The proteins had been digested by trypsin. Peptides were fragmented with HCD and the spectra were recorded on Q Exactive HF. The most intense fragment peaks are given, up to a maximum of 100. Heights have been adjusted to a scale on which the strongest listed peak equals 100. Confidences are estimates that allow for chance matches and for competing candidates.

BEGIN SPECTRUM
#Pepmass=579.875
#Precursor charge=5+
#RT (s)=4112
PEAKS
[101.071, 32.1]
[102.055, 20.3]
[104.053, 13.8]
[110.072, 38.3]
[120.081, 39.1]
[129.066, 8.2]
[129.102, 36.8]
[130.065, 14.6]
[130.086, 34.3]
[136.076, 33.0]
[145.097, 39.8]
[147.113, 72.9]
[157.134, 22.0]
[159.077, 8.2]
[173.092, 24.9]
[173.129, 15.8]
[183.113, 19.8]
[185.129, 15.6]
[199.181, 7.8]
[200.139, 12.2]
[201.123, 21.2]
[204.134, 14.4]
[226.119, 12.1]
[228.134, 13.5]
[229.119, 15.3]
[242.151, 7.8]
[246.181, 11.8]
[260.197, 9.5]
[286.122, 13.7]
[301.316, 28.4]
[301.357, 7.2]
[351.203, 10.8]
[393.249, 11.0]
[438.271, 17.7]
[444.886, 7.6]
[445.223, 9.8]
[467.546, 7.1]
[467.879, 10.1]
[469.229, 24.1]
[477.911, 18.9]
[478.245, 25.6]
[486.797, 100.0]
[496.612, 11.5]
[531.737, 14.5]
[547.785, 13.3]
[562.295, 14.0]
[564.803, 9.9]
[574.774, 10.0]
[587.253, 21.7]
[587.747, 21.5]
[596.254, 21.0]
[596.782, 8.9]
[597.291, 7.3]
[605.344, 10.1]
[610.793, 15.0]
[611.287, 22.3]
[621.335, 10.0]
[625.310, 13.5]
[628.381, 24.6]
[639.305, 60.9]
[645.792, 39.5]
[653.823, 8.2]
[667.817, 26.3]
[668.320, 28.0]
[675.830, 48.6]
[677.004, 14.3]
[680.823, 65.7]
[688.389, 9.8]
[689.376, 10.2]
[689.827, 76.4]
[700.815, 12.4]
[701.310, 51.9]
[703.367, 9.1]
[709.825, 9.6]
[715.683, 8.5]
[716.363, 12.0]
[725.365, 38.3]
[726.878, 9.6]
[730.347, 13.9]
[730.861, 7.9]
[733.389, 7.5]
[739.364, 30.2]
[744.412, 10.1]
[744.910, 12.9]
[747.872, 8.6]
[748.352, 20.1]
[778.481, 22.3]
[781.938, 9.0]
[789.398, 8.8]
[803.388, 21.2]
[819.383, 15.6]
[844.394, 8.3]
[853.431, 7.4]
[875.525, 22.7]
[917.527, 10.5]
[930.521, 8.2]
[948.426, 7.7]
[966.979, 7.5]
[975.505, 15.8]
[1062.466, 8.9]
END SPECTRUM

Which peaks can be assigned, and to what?
- imm(Q), 101.07
- imm(E), 102.06
- imm(M), 104.05
- imm(H), 110.07
- imm(F), 120.08
- y(1)-18, 129.10
- y(1)-17, 130.09
- imm(Y), 136.08
- y(1), 147.11
- internal-GT, 159.08
- internal-TV-28, 173.13
- internal-TV-18, 183.11
- internal-VQ-28, 200.14
- internal-TV, 201.12
- internal-VQ, 228.13
- internal-VE, 229.12
- y(2), 246.18
- y(3), 393.25
- b(7)(2+), 469.23
- y(9)(2+), 531.74
- y(10)-18(2+), 587.25
- y(10)-17(2+), 587.75
- y(10)(2+), 596.25
- b(9)(2+), 610.79
- y(5), 611.29
- b(10)(2+), 639.31
- y(11)(2+), 645.79
- b(11)-18(2+), 680.82
- b(11)(2+), 689.83
- y(12)-18(2+), 700.82
- y(12)-17(2+), 701.31
- y(12)(2+), 709.83
- b(12)(2+), 739.36
- y(6), 748.35
- b(13)(2+), 803.39
- y(7), 819.38
- y(8), 948.43
- y(9), 1062.47

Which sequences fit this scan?
MMRARQYPWGTVQVENEAHCDFVK
How sure: 0.99
Other candidates: -

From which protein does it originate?
Septin-6 (Septin6, Q9R1T4), residues 250 to 273.